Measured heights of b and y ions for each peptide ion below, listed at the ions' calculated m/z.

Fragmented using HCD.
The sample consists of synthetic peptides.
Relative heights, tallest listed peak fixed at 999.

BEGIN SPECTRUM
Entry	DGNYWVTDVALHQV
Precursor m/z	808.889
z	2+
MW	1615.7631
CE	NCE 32
|MZ|height|Annotation|
|---|---|---|
|1167.616|450|y10|
|981.536|629|y9|
|882.468|669|y8|
|781.420|160|y7|
|735.310|130|b6|
|666.393|190|y6|
|636.241|270|b5|
|567.325|290|y5|
|496.288|170|y4|
|450.162|380|b4|
|383.204|859|y3|
|287.099|999|b3|
|246.145|140|y2|
|173.056|140|b2|
END SPECTRUM

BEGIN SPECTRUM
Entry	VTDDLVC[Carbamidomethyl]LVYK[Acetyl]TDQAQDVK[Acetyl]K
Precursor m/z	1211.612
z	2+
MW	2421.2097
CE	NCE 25
|MZ|height|Annotation|
|---|---|---|
|1878.963|50|y15|
|1779.895|290|y14|
|1763.852|20|b15|
|1619.864|110|y13|
|1506.780|360|y12|
|1449.729|60|b12|
|1407.711|999|y11|
|1348.682|120|b11|
|1244.648|430|y10|
|1138.559|50|b19²⁺|
|1074.543|579|y9|
|1015.513|370|b9|
|973.495|250|y8|
|916.444|380|b8|
|890.451|20|y14²⁺|
|858.468|90|y7|
|803.360|130|b7|
|730.409|150|y6|
|659.372|110|y5|
|643.330|250|b6|
|544.261|250|b5|
|531.314|190|y4|
|431.177|50|b4|
|416.287|80|y3|
|317.218|210|y2|
|147.113|30|y1|
END SPECTRUM

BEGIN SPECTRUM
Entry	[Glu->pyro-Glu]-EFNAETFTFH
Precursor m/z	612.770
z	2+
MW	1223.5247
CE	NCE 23
|MZ|height|Annotation|
|---|---|---|
|852.389|210|y7|
|781.352|629|y6|
|674.278|100|b6|
|652.309|779|y5|
|573.230|130|b5|
|551.261|330|y4|
|483.719|50|y8²⁺|
|444.188|539|b4|
|404.193|320|y3|
|373.151|999|b3|
|303.145|110|y2|
|259.108|120|b2|
|156.077|150|y1|
END SPECTRUM

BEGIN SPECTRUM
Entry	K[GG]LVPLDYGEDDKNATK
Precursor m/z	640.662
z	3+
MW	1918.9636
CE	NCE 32
|MZ|height|Annotation|
|---|---|---|
|1465.681|30|y13|
|1368.628|50|y12|
|1255.544|130|y11|
|1140.517|140|y10|
|1000.546|30|b8|
|977.453|310|y9|
|943.525|30|b7|
|920.432|100|y8|
|839.420|30|y15²⁺|
|791.389|190|y7|
|782.878|280|y14²⁺|
|780.461|220|b6|
|733.344|999|y13²⁺|
|684.818|60|y12²⁺|
|676.362|120|y6|
|665.434|50|b5|
|570.762|180|y10²⁺|
|561.336|110|y5|
|552.350|20|b4|
|489.230|170|y9²⁺|
|460.720|40|y8²⁺|
|455.298|659|b3|
|433.241|90|y4|
|396.198|30|y7²⁺|
|356.229|130|b2|
|338.685|30|y6²⁺|
|319.198|60|y3|
|248.160|130|y2|
|147.113|190|y1|
END SPECTRUM

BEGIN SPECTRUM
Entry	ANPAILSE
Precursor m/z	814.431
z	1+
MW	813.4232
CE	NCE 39
|MZ|height|Annotation|
|---|---|---|
|629.350|100|y6|
|580.345|50|b6|
|467.261|310|b5|
|354.177|999|b4|
|283.140|509|b3|
|235.092|80|y2|
|186.087|350|b2|
END SPECTRUM